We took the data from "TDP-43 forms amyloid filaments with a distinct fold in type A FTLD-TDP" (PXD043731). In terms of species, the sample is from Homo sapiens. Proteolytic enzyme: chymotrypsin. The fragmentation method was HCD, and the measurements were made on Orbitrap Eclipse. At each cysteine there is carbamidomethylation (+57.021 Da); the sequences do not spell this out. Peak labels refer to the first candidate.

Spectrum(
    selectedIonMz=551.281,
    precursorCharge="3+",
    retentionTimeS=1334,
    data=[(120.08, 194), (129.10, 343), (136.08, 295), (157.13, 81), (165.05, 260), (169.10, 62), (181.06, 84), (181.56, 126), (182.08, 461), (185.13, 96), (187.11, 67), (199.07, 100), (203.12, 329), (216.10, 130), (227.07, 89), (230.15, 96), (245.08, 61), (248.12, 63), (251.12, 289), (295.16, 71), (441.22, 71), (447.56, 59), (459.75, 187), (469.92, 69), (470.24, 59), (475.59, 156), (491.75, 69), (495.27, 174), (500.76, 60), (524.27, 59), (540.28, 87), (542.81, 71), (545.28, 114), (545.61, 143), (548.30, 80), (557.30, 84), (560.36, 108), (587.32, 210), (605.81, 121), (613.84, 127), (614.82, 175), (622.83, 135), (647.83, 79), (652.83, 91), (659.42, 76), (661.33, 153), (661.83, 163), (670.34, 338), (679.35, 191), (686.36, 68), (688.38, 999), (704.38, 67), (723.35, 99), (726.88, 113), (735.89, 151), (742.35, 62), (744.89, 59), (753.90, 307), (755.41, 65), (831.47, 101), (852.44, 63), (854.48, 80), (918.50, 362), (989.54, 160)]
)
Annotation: 182.08 y1; 295.16 y2; 647.83 y10^2+; 704.38 y11^2+; 245.08 b2; 742.35 b6; 614.82 b10^2+; 679.35 b11^2+; 735.89 b12^2+; 227.07 b2-H2O; 852.44 b7-H2O; 605.81 b10-H2O^2+; 670.34 b11-H2O^2+; 726.88 b12-H2O^2+; 545.28 parent-H2O^3+; 545.61 parent-NH3^3+; 136.08 imm Y
Ranking:
  EDLNRNKETKEIY | confident
Modifications: none; Share of listed intensity explained: 27%; Cleavages seen: 6 of 12; Protein's organism: Homo sapiens; Order not fixed by the main ion series: E1-D2, N4-N6, K7-K10